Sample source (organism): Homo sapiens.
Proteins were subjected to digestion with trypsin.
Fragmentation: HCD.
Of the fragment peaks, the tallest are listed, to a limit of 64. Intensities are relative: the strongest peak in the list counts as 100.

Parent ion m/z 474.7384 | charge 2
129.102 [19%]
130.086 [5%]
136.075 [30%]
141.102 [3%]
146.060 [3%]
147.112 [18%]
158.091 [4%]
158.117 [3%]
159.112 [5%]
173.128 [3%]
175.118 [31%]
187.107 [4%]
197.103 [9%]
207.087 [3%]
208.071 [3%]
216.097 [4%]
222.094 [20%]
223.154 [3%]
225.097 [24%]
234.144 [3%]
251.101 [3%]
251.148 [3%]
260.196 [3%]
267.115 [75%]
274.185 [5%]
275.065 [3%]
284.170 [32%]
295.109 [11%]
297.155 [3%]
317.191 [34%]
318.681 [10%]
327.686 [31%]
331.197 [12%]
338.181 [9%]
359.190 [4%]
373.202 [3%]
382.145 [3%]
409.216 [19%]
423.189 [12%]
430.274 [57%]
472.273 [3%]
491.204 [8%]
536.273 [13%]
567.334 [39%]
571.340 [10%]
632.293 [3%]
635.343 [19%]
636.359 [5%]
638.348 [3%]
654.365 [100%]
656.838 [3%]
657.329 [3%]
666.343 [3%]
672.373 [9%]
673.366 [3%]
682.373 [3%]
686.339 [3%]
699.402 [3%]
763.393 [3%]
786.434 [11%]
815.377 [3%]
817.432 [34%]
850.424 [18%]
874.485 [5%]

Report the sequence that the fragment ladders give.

For precursor m/z 474.7384 and charge 2+: neutral mass 947.462 Da.

The y series is read from the C-terminus and starts from water plus a proton (19.018):
y1 175.118: +156.100 = R
y3 317.191: +142.073 = a mass that would fit A + A
y4 430.274: +113.083 = L/I
y5 567.334: +137.060 = H
y6 654.365: +87.031 = S
y7 817.432: +163.067 = Y
Remaining mass between the last y ion and MH+: 131.04 = M

We read the b series from the N-terminus, starting from a proton (1.007):
b2 295.109: +294.102 = possibly F + M(+15.99), or M + Y (order not shown)
b3 382.145: +87.036 = S

So far the sequence reads MYSHL(142.073 Da)R, with masses in place of the unread parts. I and L are not distinguished.

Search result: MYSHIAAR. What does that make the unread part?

142.073 = AA (calculated 142.074)
Peptide mass: 947.465 Da (calculated).

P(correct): 99%
Annotated peaks: imm Y at 136.08 | y1-NH3+ at 158.09 | y1+ at 175.12 | SH-CO internal at 197.10 | SH-H2O internal at 207.09 | HI-CO internal at 223.15 | SH internal at 225.10 | b4-H2O++ at 251.10 | HI internal at 251.15 | a2+ at 267.12 | y5++ at 284.17 | b2+ at 295.11 | y3+ at 317.19 | y6-H2O++ at 318.68 | y6++ at 327.69 | SHI internal at 338.18 | b3+ at 382.15 | y7++ at 409.22 | y4+ at 430.27 | y5+ at 567.33 | y6-H2O+ at 636.36 | y6+ at 654.37 | y7+ at 817.43